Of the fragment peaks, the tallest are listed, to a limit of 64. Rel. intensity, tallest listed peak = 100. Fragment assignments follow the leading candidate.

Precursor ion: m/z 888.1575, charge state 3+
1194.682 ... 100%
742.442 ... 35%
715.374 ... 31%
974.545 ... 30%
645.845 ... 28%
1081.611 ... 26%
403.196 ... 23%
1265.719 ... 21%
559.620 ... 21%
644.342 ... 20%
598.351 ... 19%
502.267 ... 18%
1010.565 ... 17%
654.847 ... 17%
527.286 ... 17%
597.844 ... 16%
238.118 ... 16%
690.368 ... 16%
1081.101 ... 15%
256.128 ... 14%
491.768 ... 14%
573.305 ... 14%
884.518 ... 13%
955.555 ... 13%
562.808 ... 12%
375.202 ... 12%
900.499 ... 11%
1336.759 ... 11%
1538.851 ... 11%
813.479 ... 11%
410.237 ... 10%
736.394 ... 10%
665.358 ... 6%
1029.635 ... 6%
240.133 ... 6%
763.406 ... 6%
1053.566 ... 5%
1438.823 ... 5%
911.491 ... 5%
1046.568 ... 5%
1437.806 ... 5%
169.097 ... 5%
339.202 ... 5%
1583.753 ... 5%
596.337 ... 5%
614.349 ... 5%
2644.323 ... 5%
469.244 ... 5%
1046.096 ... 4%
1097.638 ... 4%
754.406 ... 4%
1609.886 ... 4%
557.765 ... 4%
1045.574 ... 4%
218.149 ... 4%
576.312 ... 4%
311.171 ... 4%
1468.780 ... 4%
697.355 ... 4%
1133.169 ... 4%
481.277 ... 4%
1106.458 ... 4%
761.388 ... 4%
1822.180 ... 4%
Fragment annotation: 218.15 (y2 +AK), 742.44 (y7), 813.48 (y8 +A), 884.52 (y9 +A), 955.56 (y10 +A), 1097.64 (y12 +AA), 1194.68 (y13 +P), 597.84 (y13++), 1265.72 (y14 +A), 1336.76 (y15 +A), 1437.81 (y16 +T), 1538.85 (y17 +T), 1609.89 (y18 +A), 974.55 (y22++), 1045.57 (y24++ +AA), 1081.10 (y25++ +A), 256.13 (b3 +PSA), 403.20 (b4 +F), 502.27 (b5 +V), 573.31 (b6 +A), 644.34 (b7 +A), 715.37 (b8 +A), 911.49 (b10 +PV), 1053.57 (b12 +AA), 1468.78 (b17), 238.12 (b3-H2O), 375.20 (a4), 169.10 (int. AP), 240.13 (int. AAP), 311.17 (int. AAAP), 339.20 (int. AAPV), 410.24 (int. PVAAA), 596.34 (int. PAKVEA), 598.35 (y13++ iso1), 1081.61 (y25++ iso1)
Putative IDs:
1. PSAFVAAAPVAAATTAAPAAAAAPAKVEAK, 0.99
Mods: none
Precursor mass error: +0.6 ppm
Bond coverage: 19 of 29
Protein match: Large ribosomal subunit protein uL10 (RPLP0, P05388)
Observed mass: 2661.451 Da
Residues whose order the peaks leave open: P1-A3, P9-V10, P24-E28, A29-K30

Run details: Species sampled: Homo sapiens. Experimental condition: strain: NB4; material: cells; medium: RPMI-1640; method: label-free nanoLC-MS/MS, Q Exactive, Top10 HCD. Fragmentation method: HCD.